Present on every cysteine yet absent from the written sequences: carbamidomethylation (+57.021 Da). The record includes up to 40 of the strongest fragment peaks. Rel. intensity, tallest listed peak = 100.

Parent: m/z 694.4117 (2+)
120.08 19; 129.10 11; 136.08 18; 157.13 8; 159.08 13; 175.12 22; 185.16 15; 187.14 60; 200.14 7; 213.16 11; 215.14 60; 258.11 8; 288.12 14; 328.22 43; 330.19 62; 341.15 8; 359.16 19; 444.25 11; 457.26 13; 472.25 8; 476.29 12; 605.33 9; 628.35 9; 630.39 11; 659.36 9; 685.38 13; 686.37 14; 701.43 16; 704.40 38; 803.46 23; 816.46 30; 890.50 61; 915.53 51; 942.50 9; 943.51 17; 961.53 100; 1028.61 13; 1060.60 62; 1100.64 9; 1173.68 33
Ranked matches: {"TLLVASVVETVTR": "confident"}
PTMs: none | Chemical formula: C61H110N16O20 | Error: +0.4 ppm | Cleavages seen: 9 of 12 | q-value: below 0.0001 | Protein: Phenolphthiocerol/phthiocerol polyketide synthase subunit C (ppsC, P96202) | Taxon: Mycobacterium tuberculosis | Neutral mass: 1386.809 Da | Stretches of unproven order: T1-L2, T10-T12
Fragment annotation:
ion	m/z
AS internal	159.08
y1	175.12
LV-CO internal	185.16
a2	187.14
LV internal	213.16
b2	215.14
b3	328.22
y4	476.29
y5	605.33
y6	704.40
y7	803.46
y8	890.50
y9	961.53
y10	1060.60
y11	1173.68

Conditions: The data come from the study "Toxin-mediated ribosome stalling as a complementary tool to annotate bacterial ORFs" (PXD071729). The origin of the sample is Mycobacterium tuberculosis H37Rv. Digest: trypsin. The instrument was Orbitrap Eclipse.